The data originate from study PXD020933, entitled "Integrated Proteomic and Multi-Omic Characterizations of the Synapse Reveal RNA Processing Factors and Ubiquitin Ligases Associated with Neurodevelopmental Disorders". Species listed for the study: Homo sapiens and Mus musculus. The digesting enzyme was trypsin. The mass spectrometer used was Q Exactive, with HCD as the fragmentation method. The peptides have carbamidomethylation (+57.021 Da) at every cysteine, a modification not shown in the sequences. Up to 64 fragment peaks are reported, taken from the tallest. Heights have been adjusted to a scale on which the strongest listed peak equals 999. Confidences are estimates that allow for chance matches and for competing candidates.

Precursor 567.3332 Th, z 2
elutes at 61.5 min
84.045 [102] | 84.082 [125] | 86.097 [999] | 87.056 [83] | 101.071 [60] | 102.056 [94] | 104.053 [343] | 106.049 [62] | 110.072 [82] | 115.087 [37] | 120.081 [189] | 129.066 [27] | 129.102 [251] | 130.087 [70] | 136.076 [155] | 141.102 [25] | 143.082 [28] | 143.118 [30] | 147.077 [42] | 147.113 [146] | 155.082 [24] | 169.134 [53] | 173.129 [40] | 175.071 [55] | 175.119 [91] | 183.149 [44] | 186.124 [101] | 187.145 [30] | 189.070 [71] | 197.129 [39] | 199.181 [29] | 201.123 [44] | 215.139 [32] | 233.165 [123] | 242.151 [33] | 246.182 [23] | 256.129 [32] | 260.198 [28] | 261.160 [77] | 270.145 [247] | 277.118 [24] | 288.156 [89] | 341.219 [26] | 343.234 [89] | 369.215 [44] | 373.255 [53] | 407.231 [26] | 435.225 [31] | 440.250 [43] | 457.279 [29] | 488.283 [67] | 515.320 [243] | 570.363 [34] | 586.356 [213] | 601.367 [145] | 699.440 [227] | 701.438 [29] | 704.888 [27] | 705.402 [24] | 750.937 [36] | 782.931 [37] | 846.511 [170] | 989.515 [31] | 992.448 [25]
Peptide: SSLFLAPSALK
Confidence: near certain
Mods: none; Molecular formula: C53H88N12O15; Calculated monoisotopic mass: 1132.6492 Da; Precursor mass error: +2.3 ppm; Share of listed intensity explained: 60%; Bonds covered: 7 of 10; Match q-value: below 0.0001; Protein match: Ankyrin-3 (ANK3, Q12955); Residues: 1878-1888; Measured neutral mass: 1132.652 Da; Order not fixed by the main ion series: P7-A9
Fragment annotation: 86.097 -> immonium L/I; 129.102 -> y1-H2O; 270.145 -> b3-H2O; 515.320 -> y5; 699.440 -> y7; 586.356 -> y6; 120.081 -> immonium F; 846.511 -> y8; 147.113 -> y1; 84.082 -> immonium K-NH3; 233.165 -> LF-CO internal; 288.156 -> b3; 261.160 -> LF internal; 130.087 -> y1-NH3; 175.071 -> b2; 201.123 -> SL internal; 369.215 -> LAPS internal; 147.077 -> a2; 173.129 -> SL-CO internal; 256.129 -> APS internal; 435.225 -> b4; 260.198 -> y2; 341.219 -> y7-H2O 2+; 407.231 -> a4
Apparently also in the isolation window: TPLHLAANNGILDVVR, charge 3, m/z 568.33; its peaks: 175.119 -> y1; 373.255 -> y3; 488.283 -> y4; 601.367 -> y5; 989.515 -> b10